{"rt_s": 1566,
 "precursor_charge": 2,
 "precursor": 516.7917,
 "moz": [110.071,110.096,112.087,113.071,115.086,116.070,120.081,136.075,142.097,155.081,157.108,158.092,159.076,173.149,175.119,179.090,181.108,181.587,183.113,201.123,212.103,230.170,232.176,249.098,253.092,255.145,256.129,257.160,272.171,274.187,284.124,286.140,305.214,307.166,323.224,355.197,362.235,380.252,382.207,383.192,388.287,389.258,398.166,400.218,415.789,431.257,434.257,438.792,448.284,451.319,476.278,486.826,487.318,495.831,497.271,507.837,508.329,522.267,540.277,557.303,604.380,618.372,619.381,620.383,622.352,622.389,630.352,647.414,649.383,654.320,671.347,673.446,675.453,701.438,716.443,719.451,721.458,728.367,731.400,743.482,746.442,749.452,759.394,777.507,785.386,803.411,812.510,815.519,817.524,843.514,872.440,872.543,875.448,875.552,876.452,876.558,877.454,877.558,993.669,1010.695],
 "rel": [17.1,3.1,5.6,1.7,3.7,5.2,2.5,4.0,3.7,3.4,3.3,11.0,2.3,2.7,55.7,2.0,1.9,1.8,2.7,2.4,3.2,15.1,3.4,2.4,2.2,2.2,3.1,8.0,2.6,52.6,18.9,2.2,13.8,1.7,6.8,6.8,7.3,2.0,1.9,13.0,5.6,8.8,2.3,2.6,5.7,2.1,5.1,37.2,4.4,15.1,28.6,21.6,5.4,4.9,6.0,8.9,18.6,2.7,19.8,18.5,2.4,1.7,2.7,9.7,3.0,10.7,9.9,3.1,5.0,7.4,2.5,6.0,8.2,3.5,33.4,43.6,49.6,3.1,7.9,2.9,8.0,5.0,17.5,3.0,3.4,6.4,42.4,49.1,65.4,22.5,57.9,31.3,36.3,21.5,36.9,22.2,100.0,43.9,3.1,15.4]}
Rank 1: [TMTpro]-GNPGEVR, 90%
PTMs: a TMTpro tag on the N-terminus
Calculated mass: 1031.5684 Da
Mass error: +0.4 ppm
Explained intensity: 20%
Taxon: Mus musculus
Precursor neutral mass: 1031.569 Da
What each peak is: 112.087 = imm(R-NH3); 157.108 = y1-H2O; 158.092 = y1-NH3; 175.119 = y1; 257.160 = y2-NH3; 274.187 = y2; 305.214 = whole tag; 362.235 = b1; 448.284 = a2; 476.278 = b2; 540.277 = y5-NH3; 557.303 = y5; 630.352 = b4; 654.320 = y6-NH3; 671.347 = y6; 731.400 = a5; 759.394 = b5

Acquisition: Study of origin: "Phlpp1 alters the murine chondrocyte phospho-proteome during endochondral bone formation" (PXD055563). The sample was obtained from Mus musculus. Sample conditions: material: chondrocytes; extract: total protein (unenriched); fraction: 03. Proteolysis was carried out with trypsin. Mass spectrometer: Orbitrap Fusion Lumos.